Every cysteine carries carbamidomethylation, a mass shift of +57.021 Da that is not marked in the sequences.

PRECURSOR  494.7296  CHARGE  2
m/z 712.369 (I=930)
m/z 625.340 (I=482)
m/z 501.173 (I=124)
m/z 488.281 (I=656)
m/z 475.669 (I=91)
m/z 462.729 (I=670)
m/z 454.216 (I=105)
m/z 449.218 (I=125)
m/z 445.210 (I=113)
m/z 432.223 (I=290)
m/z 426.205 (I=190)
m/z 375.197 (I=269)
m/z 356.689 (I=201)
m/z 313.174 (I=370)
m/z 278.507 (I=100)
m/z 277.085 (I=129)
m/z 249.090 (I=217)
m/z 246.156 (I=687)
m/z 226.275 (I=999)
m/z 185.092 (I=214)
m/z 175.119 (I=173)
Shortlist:
1. M[Oxidation]ESHLEAR - firm
Elemental formula: C39H65N13O15S
Calculated monoisotopic mass: 987.4444 Da
Precursor mass error: +0.3 ppm
Share of listed intensity explained: 69%
Bonds covered: 6 of 7
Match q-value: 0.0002
Source protein: Malate synthase (MS1, Q6X898)
Residues: 217-224
Protein's organism: Chlamydomonas reinhardtii
Neutral mass: 987.445 Da
Order not fixed by the main ion series: M1-E2
Peak assignments:
175.12 → y1
246.16 → y2
249.09 → a2
277.09 → b2
313.17 → y5^2
356.69 → y6^2
375.20 → y3
462.73 → p-CH4SO^2
488.28 → y4
501.17 → b4
625.34 → y5
712.37 → y6

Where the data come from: The study covers Synechocystis sp. PCC 6803 and Chlamydomonas reinhardtii. The study identifies interaction partners of the chloroplast protein VIA1 and the thylakoid remodelling factor VIPP1, using FLAG and anti-VIPP1 co-immunoprecipitation with mass spectrometry in Chlamydomonas reinhardtii under standard and high light, in wild type and via1 backgrounds, with bead-only or untagged controls. A FLAG IP of a tagged VIA1 ortholog in Synechocystis sp. PCC 6803 tests conservation. The sample: extract: co-immunoprecipitation eluate, in-gel trypsin digest. The proteins were cleaved with trypsin. Tandem mass spectra were obtained by HCD.